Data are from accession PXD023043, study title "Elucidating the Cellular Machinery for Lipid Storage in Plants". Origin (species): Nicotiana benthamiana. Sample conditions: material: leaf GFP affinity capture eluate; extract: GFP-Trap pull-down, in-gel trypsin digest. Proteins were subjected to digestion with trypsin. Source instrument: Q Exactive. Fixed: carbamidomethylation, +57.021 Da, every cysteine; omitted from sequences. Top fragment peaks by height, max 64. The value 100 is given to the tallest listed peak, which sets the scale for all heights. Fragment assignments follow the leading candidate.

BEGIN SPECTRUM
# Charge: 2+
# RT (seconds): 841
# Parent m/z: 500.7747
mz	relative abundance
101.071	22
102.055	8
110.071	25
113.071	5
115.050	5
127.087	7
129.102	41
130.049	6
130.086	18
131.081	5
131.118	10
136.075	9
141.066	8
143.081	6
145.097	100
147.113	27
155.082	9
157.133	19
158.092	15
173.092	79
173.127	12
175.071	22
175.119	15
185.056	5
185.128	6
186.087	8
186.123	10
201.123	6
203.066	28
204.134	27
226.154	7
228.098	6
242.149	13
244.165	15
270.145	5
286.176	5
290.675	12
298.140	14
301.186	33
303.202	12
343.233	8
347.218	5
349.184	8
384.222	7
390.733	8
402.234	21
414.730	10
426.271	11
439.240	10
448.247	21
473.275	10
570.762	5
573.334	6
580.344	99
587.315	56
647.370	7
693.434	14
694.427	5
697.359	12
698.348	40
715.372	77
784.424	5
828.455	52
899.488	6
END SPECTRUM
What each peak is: {"y1": 147.113, "y2": 244.165, "y3": 301.186, "y4": 402.234, "y5": 473.275, "y6": 587.315, "y7": 715.372, "y8": 828.455, "y8^2": 414.730, "y9": 899.488, "b2": 173.092, "b3": 286.176, "y1-H2O": 129.102, "y1-NH3": 130.086, "y2-H2O": 226.154, "y4-H2O": 384.222, "y7-H2O": 697.359, "y7-NH3": 698.348, "y7-H2O^2": 349.184, "b2-H2O": 155.082, "a2": 145.097, "AI-CO internal": 157.133, "NA-CO internal": 158.092, "AI internal": 185.128, "NA internal": 186.087, "IQ internal": 242.149, "immonium Q": 101.071}
Peptide call: TAIQNATGPK, probability 99%
Theoretical neutral mass: 999.5349 Da
Precursor error: -0.1 ppm
Intensity explained: 60%
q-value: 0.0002
Measured neutral mass: 999.535 Da